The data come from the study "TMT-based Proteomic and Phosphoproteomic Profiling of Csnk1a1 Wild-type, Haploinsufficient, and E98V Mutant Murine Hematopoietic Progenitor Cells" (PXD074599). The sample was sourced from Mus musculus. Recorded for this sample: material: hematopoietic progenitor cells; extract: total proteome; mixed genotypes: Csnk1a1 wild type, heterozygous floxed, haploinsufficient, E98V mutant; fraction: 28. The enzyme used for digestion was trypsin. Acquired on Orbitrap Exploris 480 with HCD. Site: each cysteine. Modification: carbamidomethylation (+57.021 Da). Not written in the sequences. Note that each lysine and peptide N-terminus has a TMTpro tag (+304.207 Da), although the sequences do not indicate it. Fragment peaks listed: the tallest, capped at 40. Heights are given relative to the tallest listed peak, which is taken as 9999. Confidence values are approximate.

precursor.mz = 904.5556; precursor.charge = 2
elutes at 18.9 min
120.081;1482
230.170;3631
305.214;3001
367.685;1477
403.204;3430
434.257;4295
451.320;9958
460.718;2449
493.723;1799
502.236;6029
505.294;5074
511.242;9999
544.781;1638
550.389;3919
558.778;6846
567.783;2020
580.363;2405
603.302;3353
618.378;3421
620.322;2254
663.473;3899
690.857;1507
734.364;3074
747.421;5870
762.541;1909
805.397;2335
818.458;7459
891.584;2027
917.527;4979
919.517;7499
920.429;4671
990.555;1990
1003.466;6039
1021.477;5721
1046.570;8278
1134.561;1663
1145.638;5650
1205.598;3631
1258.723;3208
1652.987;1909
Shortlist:
1. EALEAVEVLVK	0.99
Mods: only the fixed ones; Molecular formula: C70[13C]14H144N14[15N]4O24; Precursor error: +0.8 ppm; Intensity explained: 45%; Backbone bonds with an ion: 10 of 10; From protein: Cytoskeleton-associated protein 5 (Ckap5, A2AGT5); Precursor neutral mass: 1807.097 Da; Order not fixed by the main ion series: none
Explained peaks: y1 +K at 451.320, y2 +V at 550.389, y3 +L at 663.473, y4 +V at 762.541, y5 +E at 891.584, b1 +E at 434.257, b2 +A at 505.294, b3 +L at 618.378, b4 +E at 747.421, b5 +A at 818.458, b6 +V at 917.527, b7 +E at 1046.570, b8 +V at 1145.638, b9 +L at 1258.723, whole tag at 305.214